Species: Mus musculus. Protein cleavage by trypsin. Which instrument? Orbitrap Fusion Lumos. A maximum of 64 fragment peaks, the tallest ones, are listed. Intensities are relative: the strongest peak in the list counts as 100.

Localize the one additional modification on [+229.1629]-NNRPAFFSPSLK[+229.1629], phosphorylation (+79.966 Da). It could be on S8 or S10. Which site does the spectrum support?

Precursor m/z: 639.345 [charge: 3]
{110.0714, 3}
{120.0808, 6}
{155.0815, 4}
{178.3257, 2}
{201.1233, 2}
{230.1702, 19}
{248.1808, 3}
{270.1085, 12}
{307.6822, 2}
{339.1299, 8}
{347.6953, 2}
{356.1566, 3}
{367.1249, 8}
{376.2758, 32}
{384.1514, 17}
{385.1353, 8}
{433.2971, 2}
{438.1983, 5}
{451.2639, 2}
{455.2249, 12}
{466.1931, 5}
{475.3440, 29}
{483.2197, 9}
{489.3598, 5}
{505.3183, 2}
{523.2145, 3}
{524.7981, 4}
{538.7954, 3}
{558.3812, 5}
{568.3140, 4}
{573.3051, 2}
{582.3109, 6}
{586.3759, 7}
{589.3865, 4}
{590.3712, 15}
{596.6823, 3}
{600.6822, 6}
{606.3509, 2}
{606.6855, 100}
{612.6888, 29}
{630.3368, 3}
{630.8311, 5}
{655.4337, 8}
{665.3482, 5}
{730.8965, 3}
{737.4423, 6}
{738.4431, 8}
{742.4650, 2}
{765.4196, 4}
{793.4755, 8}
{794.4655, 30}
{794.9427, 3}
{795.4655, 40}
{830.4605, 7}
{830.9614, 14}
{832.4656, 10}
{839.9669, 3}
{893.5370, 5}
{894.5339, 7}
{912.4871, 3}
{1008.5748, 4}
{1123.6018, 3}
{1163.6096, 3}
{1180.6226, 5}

A modification at S10 accounts for b8++ at 582.3109 and b8 at 1163.6096, whereas one at S8 does not. Modified at S10: [+229.1629]-NNRPAFFSPS[+79.9663]LK[+229.1629].

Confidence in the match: almost certain
Annotation: 606.69 = precursor-H3PO4+++, 376.28 = y1, 230.17 = cleaved tag, 655.43 = y4-H3PO4, 582.31 = b8++, 120.08 = immonium F, 489.36 = y2, 558.38 = y3-H3PO4, 665.35 = b10-H3PO4++, 765.42 = b5-NH3, 912.49 = b6-NH3, 538.80 = b7++, 1163.61 = b8, 347.70 = b4-NH3++, 742.47 = y5-H3PO4, 307.68 = b3++, 573.31 = b8-H2O++